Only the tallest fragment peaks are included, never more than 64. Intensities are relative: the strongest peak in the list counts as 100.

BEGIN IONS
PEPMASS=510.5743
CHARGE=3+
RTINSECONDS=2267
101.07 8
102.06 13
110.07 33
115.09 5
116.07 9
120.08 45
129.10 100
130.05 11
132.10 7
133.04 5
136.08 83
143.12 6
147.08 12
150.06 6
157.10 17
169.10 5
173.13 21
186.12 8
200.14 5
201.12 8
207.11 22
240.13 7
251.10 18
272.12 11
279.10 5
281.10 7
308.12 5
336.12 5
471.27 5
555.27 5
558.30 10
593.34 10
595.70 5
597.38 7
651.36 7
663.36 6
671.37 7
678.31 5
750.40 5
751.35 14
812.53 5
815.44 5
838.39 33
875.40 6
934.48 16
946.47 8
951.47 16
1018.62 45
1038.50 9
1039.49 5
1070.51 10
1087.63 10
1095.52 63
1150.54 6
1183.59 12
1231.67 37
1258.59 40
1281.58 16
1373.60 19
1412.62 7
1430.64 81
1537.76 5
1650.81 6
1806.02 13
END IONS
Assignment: VGDYGSLSGREKMM
Match probability: 0.99
Alternatives: -
Molecular formula: C63H104N18O22S2
Precursor error: -0.2 ppm
Backbone bonds with an ion: 10 of 13
Protein: Cathepsin Z (Ctsz, Q9WUU7)
Protein positions: 192-205
Observed mass: 1528.701 Da
Explained peaks: 102.06 = imm. E, 129.10 = a2, 136.08 = imm. Y, 150.06 = y1, 157.10 = b2, 173.13 = int(SL-CO), 201.12 = int(SL), 251.10 = int(DY-CO), 272.12 = b3, 279.10 = int(DY), 281.10 = y2, 308.12 = int(YGS), 336.12 = int(GDY), 471.27 = int(GREK), 678.31 = y12-H2O++, 751.35 = y6, 838.39 = y7, 951.47 = y8, 1038.50 = y9, 1095.52 = y10, 1258.59 = y11, 1373.60 = y12, 1412.62 = y13-H2O, 1430.64 = y13

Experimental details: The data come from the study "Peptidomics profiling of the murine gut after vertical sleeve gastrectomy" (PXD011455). The sample comes from Mus musculus. The study asks whether raised plasma GLP-1 and PYY after bariatric surgery come from changes in gut hormone production. Peptides were profiled in stomach, intestinal regions and pancreas of mice after vertical sleeve gastrectomy or sham surgery. The sample: extract: 80% acetonitrile supernatant, HLB solid phase extraction, reduced and alkylated peptides. Note that the peptides were measured with no protease digestion. The measurements were made on Q Exactive.